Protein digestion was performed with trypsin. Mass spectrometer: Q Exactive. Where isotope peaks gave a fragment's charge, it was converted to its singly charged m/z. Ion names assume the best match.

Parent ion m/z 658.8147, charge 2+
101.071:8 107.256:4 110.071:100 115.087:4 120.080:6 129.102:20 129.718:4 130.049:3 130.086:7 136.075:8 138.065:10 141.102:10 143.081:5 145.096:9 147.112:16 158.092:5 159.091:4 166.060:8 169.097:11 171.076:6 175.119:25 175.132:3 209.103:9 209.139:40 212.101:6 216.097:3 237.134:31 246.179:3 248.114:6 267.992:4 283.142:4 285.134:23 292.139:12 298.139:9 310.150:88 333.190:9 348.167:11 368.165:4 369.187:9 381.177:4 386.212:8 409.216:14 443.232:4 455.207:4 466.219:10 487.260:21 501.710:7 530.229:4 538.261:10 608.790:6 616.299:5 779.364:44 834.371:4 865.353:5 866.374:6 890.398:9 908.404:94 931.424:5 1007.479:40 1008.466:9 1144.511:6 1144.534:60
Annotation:
m/z 175.119: y_1
m/z 386.212: y_3
m/z 487.260: y_4
m/z 616.299: y_5
m/z 779.364: y_6
m/z 908.404: y_7
m/z 1007.479: y_8
m/z 1144.534: y_9
m/z 310.150: b_3
m/z 409.216: b_4
m/z 538.261: b_5
m/z 931.424: b_8
m/z 466.219: b_8++
m/z 158.092: y_1-NH3
m/z 369.187: y_3-NH3
m/z 381.177: y_6-H2O++
m/z 890.398: y_7-H2O
m/z 292.139: b_3-H2O
m/z 145.096: a_2
m/z 209.103: internal-AH
m/z 209.139: internal-HV-CO
m/z 212.101: internal-PN
m/z 237.134: internal-HV
m/z 110.071: H immonium
m/z 136.075: Y immonium
Best hit: TAHVEYETPNR
Probability: 0.99
Mods: none; Molecular formula: C56H85N17O20; Calculated monoisotopic mass: 1315.6157 Da; Share of listed intensity explained: 72%; Bond coverage: 8 of 10; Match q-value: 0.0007; Termini: one end was not made by the enzyme; Order not shown by the fragments: T1-A2, P9-N10